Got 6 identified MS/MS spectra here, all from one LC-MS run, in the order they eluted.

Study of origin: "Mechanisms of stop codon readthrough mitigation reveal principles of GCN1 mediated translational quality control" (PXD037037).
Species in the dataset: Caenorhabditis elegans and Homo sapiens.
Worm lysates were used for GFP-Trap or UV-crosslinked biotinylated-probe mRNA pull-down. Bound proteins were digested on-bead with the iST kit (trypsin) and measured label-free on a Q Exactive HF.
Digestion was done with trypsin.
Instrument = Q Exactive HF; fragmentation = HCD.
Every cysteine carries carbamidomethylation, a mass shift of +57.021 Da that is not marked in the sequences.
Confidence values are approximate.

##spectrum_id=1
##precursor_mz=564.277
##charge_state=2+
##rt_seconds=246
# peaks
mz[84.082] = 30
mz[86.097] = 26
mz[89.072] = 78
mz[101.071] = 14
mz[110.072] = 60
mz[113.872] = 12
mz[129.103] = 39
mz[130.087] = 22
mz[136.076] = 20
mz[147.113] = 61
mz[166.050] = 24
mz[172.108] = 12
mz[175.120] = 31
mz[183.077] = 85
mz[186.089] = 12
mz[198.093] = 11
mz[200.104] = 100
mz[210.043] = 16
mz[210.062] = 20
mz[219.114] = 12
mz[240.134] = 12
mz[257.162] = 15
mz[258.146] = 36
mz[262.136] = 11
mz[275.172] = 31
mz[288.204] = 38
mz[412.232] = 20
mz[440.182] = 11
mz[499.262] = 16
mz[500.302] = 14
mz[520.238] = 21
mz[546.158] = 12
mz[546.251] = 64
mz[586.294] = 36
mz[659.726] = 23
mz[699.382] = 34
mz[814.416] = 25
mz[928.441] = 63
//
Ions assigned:
* 147.113 = y1 +K
* 275.172 = y2 +Q
* 412.232 = y3 +H
* 499.262 = y4 +S
* 586.294 = y5 +S
* 699.382 = y6 +L
* 814.416 = y7 +D
* 928.441 = y8 +N
* 200.104 = b2 +AQ
* 129.103 = y1-H2O
* 130.087 = y1-NH3
* 257.162 = y2-H2O
* 258.146 = y2-NH3
* 520.238 = y9-NH3^2+
* 183.077 = b2-NH3
* 172.108 = a2
* 84.082 = immonium K-NH3
* 86.097 = immonium L/I
* 101.071 = immonium Q
* 110.072 = immonium H
Sequences that fit:
- AQNDLSSHQK - almost certain

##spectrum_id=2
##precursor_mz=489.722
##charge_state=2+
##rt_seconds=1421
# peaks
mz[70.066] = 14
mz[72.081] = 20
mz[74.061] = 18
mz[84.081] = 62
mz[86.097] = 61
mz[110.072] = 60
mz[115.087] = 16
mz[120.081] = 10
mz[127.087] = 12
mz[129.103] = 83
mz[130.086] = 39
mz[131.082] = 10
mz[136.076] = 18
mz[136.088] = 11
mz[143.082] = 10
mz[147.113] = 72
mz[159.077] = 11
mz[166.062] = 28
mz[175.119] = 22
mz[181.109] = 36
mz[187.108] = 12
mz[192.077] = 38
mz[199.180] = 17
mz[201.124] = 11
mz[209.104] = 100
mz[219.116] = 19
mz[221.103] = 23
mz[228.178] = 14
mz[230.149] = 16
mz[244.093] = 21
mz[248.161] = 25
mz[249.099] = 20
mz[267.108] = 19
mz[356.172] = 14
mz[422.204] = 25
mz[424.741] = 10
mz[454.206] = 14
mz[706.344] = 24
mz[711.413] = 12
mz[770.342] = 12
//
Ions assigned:
* 147.113 = y1 +K
* 770.342 = y6
* 454.206 = y7^2+ +H
* 209.104 = b2 +AH
* 356.172 = b3 +F
* 129.103 = y1-H2O
* 130.086 = y1-NH3
* 230.149 = y2-CH4SO
* 706.344 = y6-CH4SO
* 422.204 = y7-CH4SO^2+
* 181.109 = a2
* 84.081 = immonium K-NH3
* 110.072 = immonium H
* 120.081 = immonium F
Sequences that fit:
- AHFEEAM[+15.9949]K - almost certain

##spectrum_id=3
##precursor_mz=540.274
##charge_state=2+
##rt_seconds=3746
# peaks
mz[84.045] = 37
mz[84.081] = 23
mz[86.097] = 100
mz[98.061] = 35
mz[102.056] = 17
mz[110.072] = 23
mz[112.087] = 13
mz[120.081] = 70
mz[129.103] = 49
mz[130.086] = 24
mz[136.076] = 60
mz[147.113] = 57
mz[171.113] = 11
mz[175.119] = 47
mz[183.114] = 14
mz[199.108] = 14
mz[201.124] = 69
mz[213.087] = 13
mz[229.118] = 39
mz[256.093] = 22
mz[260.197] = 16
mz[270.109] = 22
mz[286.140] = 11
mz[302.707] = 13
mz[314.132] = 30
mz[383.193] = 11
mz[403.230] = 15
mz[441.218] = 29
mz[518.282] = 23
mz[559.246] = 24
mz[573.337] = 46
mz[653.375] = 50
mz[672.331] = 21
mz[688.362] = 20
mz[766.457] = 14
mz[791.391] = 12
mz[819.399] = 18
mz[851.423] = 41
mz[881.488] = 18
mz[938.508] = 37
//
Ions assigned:
* 175.119 = y1 +R
* 403.230 = y3 +VE
* 573.337 = y5 +GI
* 688.362 = y6 +D
* 851.423 = y7 +Y
* 229.118 = b2 +VE
* 201.124 = a2
* 286.140 = int(DGI)
* 84.045 = immonium E-H2O
* 86.097 = immonium L/I
* 102.056 = immonium E
* 112.087 = immonium R-NH3
* 136.076 = immonium Y
Sequences that fit:
- VEYDGIVER - almost certain

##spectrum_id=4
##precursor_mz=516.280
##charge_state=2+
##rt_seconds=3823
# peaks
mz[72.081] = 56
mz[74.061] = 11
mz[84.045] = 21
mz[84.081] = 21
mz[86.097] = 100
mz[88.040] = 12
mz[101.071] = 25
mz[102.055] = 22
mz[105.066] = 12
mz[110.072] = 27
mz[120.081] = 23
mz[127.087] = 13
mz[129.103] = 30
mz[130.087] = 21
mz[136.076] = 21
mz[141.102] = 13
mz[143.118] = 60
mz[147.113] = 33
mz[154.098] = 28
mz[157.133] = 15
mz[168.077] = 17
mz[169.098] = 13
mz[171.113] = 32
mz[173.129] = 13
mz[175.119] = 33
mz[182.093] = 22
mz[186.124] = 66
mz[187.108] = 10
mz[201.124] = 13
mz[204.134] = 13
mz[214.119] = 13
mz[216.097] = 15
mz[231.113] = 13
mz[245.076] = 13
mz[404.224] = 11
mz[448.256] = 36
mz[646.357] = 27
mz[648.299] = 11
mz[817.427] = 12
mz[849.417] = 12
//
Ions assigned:
* 147.113 = y1 +K
* 204.134 = y2 +G
* 448.256 = y4 +PF
* 646.357 = y6 +PT
* 171.113 = b2 +GI
* 129.103 = y1-H2O
* 130.087 = y1-NH3
* 186.124 = y2-H2O
* 187.108 = y2-NH3
* 143.118 = a2
* 74.061 = immonium T
* 84.045 = immonium Q-NH3
* 84.081 = immonium K-NH3
* 86.097 = immonium L/I
* 101.071 = immonium Q
* 120.081 = immonium F
Sequences that fit:
- GISQPTPFGK - almost certain

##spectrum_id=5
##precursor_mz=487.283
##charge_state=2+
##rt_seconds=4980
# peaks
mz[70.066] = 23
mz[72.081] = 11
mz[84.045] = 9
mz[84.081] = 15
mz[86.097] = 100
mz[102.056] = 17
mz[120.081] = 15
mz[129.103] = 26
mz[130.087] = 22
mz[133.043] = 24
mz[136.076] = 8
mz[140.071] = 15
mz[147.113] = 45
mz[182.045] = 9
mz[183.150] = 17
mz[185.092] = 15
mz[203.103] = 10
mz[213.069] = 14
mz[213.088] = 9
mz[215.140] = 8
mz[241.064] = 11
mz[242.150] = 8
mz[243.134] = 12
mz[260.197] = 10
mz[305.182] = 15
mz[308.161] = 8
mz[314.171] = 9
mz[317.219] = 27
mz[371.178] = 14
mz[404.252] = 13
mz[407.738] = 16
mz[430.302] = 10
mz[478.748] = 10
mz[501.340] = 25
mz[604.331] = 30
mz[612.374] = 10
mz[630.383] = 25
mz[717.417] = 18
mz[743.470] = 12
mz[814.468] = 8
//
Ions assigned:
* 147.113 = y1 +K
* 260.197 = y2 +I
* 317.219 = y3 +G
* 430.302 = y4 +I
* 501.340 = y5 +A
* 630.383 = y6 +E
* 743.470 = y7 +L
* 129.103 = y1-H2O
* 130.087 = y1-NH3
* 612.374 = y6-H2O
* 213.088 = b2-H2O
* 102.056 = a1
* 203.103 = a2
* 215.140 = int(TL)
* 242.150 = int(AIG)
* 243.134 = int(LE)
* 314.171 = int(LEA)
* 84.045 = immonium E-H2O
* 84.081 = immonium K-NH3
* 86.097 = immonium L/I
Sequences that fit:
- ETLEAIGIK - almost certain

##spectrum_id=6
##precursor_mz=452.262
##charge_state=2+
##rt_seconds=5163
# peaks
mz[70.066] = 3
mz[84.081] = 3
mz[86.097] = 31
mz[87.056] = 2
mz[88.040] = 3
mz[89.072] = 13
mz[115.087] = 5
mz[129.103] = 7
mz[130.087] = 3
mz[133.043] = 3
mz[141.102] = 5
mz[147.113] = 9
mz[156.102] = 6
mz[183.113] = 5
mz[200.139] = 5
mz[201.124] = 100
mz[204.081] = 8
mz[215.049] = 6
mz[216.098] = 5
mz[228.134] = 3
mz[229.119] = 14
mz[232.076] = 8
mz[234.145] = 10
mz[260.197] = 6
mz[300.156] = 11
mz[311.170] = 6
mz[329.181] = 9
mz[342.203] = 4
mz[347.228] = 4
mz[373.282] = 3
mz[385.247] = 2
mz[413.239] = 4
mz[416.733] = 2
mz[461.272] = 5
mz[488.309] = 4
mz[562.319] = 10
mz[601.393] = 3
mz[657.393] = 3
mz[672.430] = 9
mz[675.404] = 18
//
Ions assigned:
* 147.113 = y1 +K
* 234.145 = y2 +S
* 347.228 = y3 +L
* 461.272 = y4 +N
* 562.319 = y5 +T
* 675.404 = y6 +L
* 229.119 = b2 +DI
* 342.203 = b3 +L
* 129.103 = y1-H2O
* 130.087 = y1-NH3
* 657.393 = y6-H2O
* 88.040 = a1
* 201.124 = a2
* 200.139 = int(NL-CO)
* 216.098 = int(TN)
* 228.134 = int(NL)
* 311.170 = int(LTN-H2O)
* 329.181 = int(LTN)
* 84.081 = immonium K-NH3
* 86.097 = immonium L/I
* 87.056 = immonium N
Sequences that fit:
- DILTNLSK - almost certain
Probably co-isolated: ACAIDILK [z=2] - b2 232.076, y2 260.197, y3 373.282, y4 488.309, y5 601.393, y6 672.430